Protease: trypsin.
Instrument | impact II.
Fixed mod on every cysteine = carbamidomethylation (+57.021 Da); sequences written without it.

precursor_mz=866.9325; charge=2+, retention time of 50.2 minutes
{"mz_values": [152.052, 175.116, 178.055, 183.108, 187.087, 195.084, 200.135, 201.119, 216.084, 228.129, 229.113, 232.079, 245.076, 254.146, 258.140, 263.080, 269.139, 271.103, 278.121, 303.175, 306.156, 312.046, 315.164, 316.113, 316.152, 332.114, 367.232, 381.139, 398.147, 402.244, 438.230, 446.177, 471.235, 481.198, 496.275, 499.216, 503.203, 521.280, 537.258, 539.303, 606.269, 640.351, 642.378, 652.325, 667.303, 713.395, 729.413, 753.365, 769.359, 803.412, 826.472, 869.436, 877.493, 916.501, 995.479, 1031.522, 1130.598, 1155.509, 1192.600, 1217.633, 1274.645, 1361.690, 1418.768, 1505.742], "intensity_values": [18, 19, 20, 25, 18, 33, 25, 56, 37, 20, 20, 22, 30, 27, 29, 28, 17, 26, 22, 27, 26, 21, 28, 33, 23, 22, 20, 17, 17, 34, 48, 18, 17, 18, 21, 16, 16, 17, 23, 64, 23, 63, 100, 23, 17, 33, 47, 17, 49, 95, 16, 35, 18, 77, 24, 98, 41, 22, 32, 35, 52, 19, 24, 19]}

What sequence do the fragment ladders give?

The precursor, m/z 866.9325 with charge state 2+, has neutral mass 1731.850 Da.

Series: y; read from: C-terminus; start: water plus a proton (19.018):
y1 175.116: +156.098 = R
y2 303.175: +128.059 = Q
y3 402.244: +99.069 = V
y4 539.303: +137.059 = H
y5 640.351: +101.048 = T
y6 803.412: +163.061 = Y
y7 916.501: +113.089 = L/I
y8 1031.522: +115.021 = D
y9 1130.598: +99.076 = V
y10 1217.633: +87.035 = S
y11 1274.645: +57.012 = G
y12 1361.690: +87.045 = S
y14 1505.742: +144.052 = a mass that would fit G + S
Remaining mass between the last y ion and MH+: 227.12 = a mass that would fit L/I + N, or Q + V

Combined: (227.12 Da)(144.052 Da)SGSVDLYTHVQR. These steps give only the mass of each gap. L stands for leucine or isoleucine, which have the same mass.

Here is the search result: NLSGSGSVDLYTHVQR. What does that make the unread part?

NL accounts for the 227.12 gap (calc. 227.127).
SG accounts for the 144.052 gap (calc. 144.053).
Calculated mass 1731.854 Da; observed 1731.850 Da.

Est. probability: 0.99
Fragment assignments: 175.116 [y1], 303.175 [y2], 315.164 [b3], 402.244 [y3], 499.216 [b6-NH3], 539.303 [y4], 640.351 [y5], 753.365 [y14++], 803.412 [y6], 916.501 [y7], 1031.522 [y8], 1130.598 [y9], 1217.633 [y10], 1274.645 [y11], 1361.690 [y12], 1505.742 [y14]